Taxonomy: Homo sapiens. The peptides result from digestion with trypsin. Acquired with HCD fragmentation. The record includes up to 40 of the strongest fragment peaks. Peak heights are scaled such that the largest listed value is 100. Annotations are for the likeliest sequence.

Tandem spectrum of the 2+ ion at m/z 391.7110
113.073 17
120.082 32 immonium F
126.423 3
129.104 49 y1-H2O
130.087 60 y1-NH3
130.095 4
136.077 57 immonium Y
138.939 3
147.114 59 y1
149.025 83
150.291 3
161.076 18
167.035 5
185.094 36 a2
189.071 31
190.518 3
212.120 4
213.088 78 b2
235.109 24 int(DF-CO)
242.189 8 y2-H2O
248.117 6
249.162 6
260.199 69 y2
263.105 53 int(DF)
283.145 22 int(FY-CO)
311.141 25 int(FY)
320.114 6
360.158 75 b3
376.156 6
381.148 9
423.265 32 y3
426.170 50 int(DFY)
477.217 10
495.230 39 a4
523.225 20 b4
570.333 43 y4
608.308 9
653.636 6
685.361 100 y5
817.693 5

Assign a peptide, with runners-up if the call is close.
PDFYLK - 99%

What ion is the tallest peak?
The annotation at m/z 685.361 is y5, which stands for the last 5 residues (DFYLK), charge 1+.